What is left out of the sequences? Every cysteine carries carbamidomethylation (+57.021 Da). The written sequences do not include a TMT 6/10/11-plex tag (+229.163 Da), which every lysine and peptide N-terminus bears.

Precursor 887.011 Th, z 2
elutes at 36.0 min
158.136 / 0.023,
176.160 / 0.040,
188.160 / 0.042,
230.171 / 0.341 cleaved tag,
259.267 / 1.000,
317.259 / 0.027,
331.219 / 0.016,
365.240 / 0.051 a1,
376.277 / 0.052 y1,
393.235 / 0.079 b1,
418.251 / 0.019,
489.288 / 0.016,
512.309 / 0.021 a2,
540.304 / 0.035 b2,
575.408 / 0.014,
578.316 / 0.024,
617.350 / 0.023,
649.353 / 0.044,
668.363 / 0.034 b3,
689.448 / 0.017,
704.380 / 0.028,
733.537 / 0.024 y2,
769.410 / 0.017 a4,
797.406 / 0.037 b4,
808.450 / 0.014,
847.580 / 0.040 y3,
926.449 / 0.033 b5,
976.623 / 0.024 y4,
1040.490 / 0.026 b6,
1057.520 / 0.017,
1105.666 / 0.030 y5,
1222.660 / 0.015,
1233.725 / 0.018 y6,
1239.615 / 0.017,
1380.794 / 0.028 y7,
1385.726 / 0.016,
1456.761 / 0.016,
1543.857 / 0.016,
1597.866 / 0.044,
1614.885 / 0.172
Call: YFQEENKK
Estimated confidence: 99%
Close rivals: none found
Modifications: only the fixed ones | Formula: C73[13C]12H132N15[15N]3O22 | Explained intensity: 35% | Bonds covered: 7 of 7 | Protein: Inosine-5'-monophosphate dehydrogenase (guaB, P21879) | Residues: 405-412 | Residues the ladder does not order: none

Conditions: Origin (species): Bacillus subtilis PY79. The sample: strain: PY79; material: mature spores; extract: high pH reversed-phase peptide fraction; fraction: 4. The proteins underwent trypsin digestion. Instrument for these spectra: Orbitrap Fusion.